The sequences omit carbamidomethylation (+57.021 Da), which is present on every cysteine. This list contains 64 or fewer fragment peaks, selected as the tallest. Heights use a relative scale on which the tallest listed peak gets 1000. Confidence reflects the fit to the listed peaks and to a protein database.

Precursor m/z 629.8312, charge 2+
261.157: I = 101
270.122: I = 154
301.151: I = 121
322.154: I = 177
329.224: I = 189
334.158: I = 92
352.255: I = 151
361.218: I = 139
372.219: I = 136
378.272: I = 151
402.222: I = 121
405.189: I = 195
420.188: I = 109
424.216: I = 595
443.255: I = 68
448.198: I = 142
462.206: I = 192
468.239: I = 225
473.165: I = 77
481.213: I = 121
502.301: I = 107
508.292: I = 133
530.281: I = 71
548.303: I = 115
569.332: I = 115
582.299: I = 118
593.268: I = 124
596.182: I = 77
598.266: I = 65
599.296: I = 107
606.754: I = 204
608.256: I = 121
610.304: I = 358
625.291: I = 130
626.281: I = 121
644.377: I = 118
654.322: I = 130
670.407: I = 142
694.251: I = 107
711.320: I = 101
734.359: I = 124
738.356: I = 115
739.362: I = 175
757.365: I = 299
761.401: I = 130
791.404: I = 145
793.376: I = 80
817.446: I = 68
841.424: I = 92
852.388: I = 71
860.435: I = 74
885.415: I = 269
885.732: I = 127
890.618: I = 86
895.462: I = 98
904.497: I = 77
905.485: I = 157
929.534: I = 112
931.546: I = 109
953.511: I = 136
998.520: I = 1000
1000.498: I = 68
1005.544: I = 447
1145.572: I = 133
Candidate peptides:
  LFLGAFWYNK [99%]
Modifications: none; Elemental formula: C65H87N13O13; Monoisotopic mass: 1257.6546 Da; Error: -5.4 ppm; Intensity explained: 32%; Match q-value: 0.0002; Measured neutral mass: 1257.648 Da; Order not fixed by the main ion series: G4-A5, N9-K10
Assigned peaks: 424.216 (y3) | 610.304 (y4) | 757.365 (y5) | 885.415 (y7) | 1145.572 (y9) | 261.157 (b2) | 502.301 (b5) | 998.520 (b8) | 593.268 (y4-17) | 817.446 (b7-18) | 405.189 (AFW internal)

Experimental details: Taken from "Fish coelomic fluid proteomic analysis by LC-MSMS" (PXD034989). Enzyme: trypsin. The mass spectrometer used for acquisition was timsTOF Pro.